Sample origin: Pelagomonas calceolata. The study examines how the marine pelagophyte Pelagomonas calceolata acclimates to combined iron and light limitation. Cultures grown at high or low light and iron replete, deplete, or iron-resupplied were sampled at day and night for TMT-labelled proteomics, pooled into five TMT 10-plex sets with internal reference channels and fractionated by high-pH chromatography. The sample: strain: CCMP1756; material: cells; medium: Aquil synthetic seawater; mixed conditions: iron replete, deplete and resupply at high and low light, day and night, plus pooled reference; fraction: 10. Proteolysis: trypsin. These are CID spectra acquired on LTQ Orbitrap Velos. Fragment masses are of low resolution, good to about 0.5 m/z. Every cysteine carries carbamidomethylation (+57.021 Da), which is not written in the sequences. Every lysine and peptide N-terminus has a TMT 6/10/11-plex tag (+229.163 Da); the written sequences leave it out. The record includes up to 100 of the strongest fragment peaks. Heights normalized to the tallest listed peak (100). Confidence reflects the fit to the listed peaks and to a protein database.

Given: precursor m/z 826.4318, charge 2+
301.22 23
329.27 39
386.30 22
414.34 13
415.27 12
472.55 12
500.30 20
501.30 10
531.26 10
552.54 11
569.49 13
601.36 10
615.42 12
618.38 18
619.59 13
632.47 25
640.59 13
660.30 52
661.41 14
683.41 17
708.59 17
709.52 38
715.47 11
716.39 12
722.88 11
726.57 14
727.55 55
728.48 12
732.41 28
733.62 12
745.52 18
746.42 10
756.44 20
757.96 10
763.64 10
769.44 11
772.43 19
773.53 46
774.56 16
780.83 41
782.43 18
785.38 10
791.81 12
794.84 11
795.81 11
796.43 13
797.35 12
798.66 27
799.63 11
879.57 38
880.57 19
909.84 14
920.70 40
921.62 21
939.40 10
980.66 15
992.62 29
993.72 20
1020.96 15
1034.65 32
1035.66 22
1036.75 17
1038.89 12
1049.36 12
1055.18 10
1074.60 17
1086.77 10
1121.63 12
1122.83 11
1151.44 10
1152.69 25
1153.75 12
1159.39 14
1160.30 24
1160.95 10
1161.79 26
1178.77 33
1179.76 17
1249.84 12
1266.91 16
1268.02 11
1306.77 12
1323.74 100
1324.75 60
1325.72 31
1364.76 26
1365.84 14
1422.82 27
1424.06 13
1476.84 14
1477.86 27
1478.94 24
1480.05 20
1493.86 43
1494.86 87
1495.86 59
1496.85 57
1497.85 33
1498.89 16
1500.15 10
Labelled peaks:
531.26: y4
618.38: y5 +S
732.41: y6 +N
879.57: y7 +F
992.62: y8 +I
1152.69: y9 +C
1323.74: y11 +GN
329.27: b1 +V
386.30: b2 +G
500.30: b3 +N
660.30: b4 +C
773.53: b5 +I
920.70: b6 +F
1034.65: b7 +N
1121.63: b8 +S
1178.77: b9 +G
1364.76: b10 +W
1477.86: b11 +L
715.47: y6-NH3
756.44: b5-NH3
632.47: a4
745.52: a5
661.41: b4 isotope
774.56: b5 isotope
880.57: y7 isotope
921.62: b6 isotope
993.72: y8 isotope
1035.66: b7 isotope
1153.75: y9 isotope
1179.76: b9 isotope
1324.75: y11 isotope
1365.84: b10 isotope
1478.94: b11 isotope
Call: VGNCIFNSGWLR
Chance of being right: 99%
Precursor mass error: -0.8 ppm; Matched intensity: 42%; Protein's organism: Pelagomonas calceolata; Order not fixed by the main ion series: none